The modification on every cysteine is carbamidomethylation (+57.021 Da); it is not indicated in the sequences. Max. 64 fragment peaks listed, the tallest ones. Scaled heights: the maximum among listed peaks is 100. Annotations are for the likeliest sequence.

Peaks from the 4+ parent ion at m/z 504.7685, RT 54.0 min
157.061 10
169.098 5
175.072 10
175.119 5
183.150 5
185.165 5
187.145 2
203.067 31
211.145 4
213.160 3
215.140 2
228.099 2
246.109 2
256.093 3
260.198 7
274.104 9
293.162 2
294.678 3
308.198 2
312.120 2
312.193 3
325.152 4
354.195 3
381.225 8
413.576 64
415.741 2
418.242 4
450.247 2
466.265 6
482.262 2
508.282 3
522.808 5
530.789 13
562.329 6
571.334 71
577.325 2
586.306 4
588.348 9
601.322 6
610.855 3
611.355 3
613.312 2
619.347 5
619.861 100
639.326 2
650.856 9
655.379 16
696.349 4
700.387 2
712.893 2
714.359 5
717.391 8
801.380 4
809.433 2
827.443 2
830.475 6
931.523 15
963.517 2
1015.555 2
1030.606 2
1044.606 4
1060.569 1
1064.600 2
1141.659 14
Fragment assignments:
  260.198 y2 +LK
  619.347 y5 +PFD
  963.517 y8 +SEK
  482.262 y8 2+
  1060.569 y9 +P
  530.789 y9 2+
  354.195 y9 3+
  450.247 b4
  613.312 b5 +Y
  714.359 b6 +T
  827.443 b7 +L
  586.306 y10-H2O 2+
  696.349 b6-H2O
  809.433 b7-H2O
Top hit: ALHQYTLEPSEKPFDLK [0.90]
Modified residues: none; Formula: C93H142N22O28; Monoisotopic mass: 2015.0364 Da; Precursor mass error: +4.2 ppm; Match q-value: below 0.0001; Order not fixed by the main ion series: A1-Q4, S10-K12, P13-D15, L16-K17

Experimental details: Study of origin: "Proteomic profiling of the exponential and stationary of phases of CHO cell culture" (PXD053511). The sample was taken from Cricetulus griseus. The protease used was trypsin. MS/MS on Orbitrap Eclipse, fragmentation by HCD.